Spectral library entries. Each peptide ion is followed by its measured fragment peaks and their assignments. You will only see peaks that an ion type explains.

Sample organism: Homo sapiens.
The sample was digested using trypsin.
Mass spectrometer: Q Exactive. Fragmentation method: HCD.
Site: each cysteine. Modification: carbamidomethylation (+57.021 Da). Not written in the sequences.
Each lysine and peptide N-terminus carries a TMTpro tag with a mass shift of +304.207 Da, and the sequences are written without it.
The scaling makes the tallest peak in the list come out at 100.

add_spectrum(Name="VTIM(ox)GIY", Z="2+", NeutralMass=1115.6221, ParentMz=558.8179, msms={136.076: (35, "imm. Y"), 143.118: (41, "internal GI-CO"), 171.113: (5, "internal GI"), 177.069: (13, "internal M(ox)G-CO"), 182.081: (16, "y1"), 205.064: (21, "internal M(ox)G"), 305.214: (18, "tag ion"), 318.148: (5, "internal IM(ox)G"), 376.288: (19, "a1"), 404.283: (59, "b1"), 477.335: (4, "a2"), 487.320: (25, "b2-H2O"), 505.330: (96, "b2"), 590.420: (19, "a3"), 600.404: (26, "b3-H2O"), 618.414: (100, "b3"), 701.451: (17, "b4-CH4SO"), 758.473: (25, "b5-CH4SO"), 765.450: (20, "b4"), 822.471: (24, "b5")})
Probability: 99%

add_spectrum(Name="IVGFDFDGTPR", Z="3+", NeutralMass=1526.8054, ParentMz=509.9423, msms={112.087: (2, "imm. R-NH3"), 120.081: (100, "imm. F"), 157.097: (1, "internal VG"), 158.092: (3, "y1-NH3"), 175.119: (7, "y1"), 177.102: (10, "internal GF-CO"), 205.097: (4, "internal GF"), 235.108: (12, "internal FD-CO"), 255.145: (18, "y2-NH3"), 263.102: (8, "internal FD"), 272.171: (8, "y2"), 305.214: (12, "tag ion"), 320.124: (3, "internal GFD"), 373.219: (1, "y3"), 390.303: (21, "a1"), 412.230: (8, "y4-H2O"), 418.298: (41, "b1"), 430.241: (26, "y4"), 489.372: (2, "a2"), 517.367: (14, "b2"), 527.258: (2, "y5-H2O"), 545.268: (16, "y5"), 574.388: (22, "b3"), 674.327: (1, "y6-H2O"), 692.336: (9, "y6"), 693.461: (2, "a4"), 721.454: (2, "b4"), 789.350: (1, "y7-H2O"), 807.361: (6, "y7"), 836.483: (7, "b5")})
Probability: 99%